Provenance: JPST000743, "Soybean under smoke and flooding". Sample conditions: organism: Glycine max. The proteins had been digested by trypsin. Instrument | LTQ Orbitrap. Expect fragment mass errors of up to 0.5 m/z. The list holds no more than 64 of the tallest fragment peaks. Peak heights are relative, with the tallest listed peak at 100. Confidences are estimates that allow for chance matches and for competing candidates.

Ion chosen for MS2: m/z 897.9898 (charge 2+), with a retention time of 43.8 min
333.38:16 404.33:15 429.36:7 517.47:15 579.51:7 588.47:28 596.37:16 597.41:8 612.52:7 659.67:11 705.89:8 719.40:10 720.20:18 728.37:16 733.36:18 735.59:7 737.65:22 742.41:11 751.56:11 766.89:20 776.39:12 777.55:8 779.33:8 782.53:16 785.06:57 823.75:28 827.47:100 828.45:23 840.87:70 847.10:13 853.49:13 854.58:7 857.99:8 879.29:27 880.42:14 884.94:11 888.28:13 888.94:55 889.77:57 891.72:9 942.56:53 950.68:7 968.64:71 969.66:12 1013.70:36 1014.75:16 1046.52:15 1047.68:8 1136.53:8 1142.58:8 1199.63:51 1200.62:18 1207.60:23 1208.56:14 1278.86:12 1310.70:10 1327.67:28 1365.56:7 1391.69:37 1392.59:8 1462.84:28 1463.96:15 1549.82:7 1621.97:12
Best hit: LLLQQGEADPAAALASAR 0.99
Elemental formula: C77H131N23O26
Calculated mass: 1793.9636 Da
Mass error: +0.8 ppm
Precursor neutral mass: 1793.965 Da
Order not fixed by the main ion series: P10-A11, A17-R18
Peak annotations: 333.38 [y3], 404.33 [y4], 517.47 [y5], 588.47 [y6], 659.67 [y7], 827.47 [y9], 942.56 [y10], 1013.70 [y11], 1142.58 [y12], 1199.63 [y13], 1327.67 [y14], 728.37 [y15^2+], 785.06 [y16^2+], 596.37 [b5], 782.53 [b7], 853.49 [b8], 968.64 [b9], 1136.53 [b11], 1207.60 [b12], 1278.86 [b13], 1391.69 [b14], 1462.84 [b15], 1549.82 [b16], 1310.70 [y14-NH3], 579.51 [b5-NH3], 950.68 [b9-H2O], 888.94 [parent-H2O^2+], 597.41 [b5 iso1], 828.45 [y9 iso1], 854.58 [b8 iso1], 969.66 [b9 iso1], 1014.75 [y11 iso1], 1200.62 [y13 iso1], 1208.56 [b12 iso1], 1392.59 [b14 iso1], 1463.96 [b15 iso1]